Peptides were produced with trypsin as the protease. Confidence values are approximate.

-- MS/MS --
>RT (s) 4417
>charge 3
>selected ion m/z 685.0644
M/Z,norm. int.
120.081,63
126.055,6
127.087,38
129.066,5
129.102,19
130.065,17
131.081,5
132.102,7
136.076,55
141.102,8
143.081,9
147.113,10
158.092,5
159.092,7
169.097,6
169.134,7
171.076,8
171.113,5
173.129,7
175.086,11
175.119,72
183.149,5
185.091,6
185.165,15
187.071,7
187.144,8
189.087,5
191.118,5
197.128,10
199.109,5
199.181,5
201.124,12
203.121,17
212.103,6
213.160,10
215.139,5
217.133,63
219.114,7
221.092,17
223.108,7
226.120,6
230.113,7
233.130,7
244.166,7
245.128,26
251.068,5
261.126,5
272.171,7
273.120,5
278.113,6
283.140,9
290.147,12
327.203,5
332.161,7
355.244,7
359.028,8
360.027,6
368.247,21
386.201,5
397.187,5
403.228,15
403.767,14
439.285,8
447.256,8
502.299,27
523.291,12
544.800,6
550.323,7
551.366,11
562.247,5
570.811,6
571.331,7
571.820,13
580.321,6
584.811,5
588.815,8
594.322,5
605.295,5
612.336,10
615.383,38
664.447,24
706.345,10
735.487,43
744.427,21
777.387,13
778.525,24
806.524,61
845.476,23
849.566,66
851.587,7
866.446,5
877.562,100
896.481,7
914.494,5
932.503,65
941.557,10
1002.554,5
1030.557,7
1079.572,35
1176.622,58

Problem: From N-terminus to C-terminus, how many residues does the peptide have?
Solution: Residue count: 19.

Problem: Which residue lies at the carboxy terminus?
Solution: R, arginine.

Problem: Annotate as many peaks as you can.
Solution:
y1+ +R 175.12
y2+ +D 290.15
y3+ +L 403.23
y4+ +V 502.30
y5+ +L 615.38
y6+ +E 744.43
y7+ +T 845.48
y8+ +S 932.50
y9+ +F 1079.57
y10+ +P 1176.62
y10++ 588.82
b3+ +VVR 355.24
b5+ +PV 551.37
b6+ +I 664.45
b7+ +A 735.49
b7++ 368.25
b8+ +A 806.52
b8++ 403.77
b9+ +A 877.56
b9++ 439.29
y1-NH3+ 158.09
y2-NH3+ 273.12
y3-NH3+ 386.20
y8-H2O+ 914.49
a8+ 778.53
a9+ 849.57
int AP-CO 141.10
int AA 143.08
int AP 169.10
int PV-CO 169.13
int ST-H2O 171.08
int VI-CO 185.17
int ST 189.09
int PV 197.13
int VI 213.16
int PF-CO 217.13
int PF 245.13
int IAAA 327.20
int PFS 332.16
int PFSTE 562.25
imm(F) 120.08

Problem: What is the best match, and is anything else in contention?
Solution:
* VVRPVIAAAPFSTELVLDR | 0.99